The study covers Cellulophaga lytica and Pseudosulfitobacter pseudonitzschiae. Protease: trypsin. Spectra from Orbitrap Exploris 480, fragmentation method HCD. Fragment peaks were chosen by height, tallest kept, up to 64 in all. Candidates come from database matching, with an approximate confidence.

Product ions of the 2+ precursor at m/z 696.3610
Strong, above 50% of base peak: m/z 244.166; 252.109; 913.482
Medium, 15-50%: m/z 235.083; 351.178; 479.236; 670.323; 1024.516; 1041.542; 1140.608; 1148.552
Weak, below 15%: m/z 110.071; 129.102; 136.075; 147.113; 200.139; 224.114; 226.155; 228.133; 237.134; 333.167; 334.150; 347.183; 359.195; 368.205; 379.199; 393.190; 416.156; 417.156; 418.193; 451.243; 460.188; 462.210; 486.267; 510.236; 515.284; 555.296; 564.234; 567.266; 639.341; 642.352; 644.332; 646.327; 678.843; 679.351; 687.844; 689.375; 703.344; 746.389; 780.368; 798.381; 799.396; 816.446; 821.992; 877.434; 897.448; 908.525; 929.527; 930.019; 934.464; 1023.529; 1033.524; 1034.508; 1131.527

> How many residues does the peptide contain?
13 residues.

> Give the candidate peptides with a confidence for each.
NHVQPIGMGVDPK 99%

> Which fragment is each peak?
147.11: y1; 244.17: y2; 359.20: y3; 515.28: y5; 646.33: y6; 703.34: y7; 913.48: y9; 1041.54: y10; 1140.61: y11; 639.34: y12++; 252.11: b2; 351.18: b3; 479.24: b4; 689.38: b6; 746.39: b7; 877.43: b8; 934.46: b9; 1033.52: b10; 1148.55: b11; 129.10: y1-H2O; 226.16: y2-H2O; 799.40: y8-NH3; 1023.53: y10-H2O; 1024.52: y10-NH3; 235.08: b2-NH3; 333.17: b3-H2O; 334.15: b3-NH3; 462.21: b4-NH3; 1131.53: b11-NH3; 224.11: a2; 451.24: a4; 687.84: parent-NH3++; 200.14: int. VQ-CO; 228.13: int. VQ; 237.13: int. HV; 555.30: int. PIGMGV; 110.07: immonium H

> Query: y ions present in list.
y1, y2, y3, y5, y6, y7, y9, y10, y11 and y12.

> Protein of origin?
Pyruvate dehydrogenase E1 component subunit alpha (pdhA, F0REB7, Cellulophaga lytica), residues 69 to 81.

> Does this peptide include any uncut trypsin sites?
Missed cleavages: none.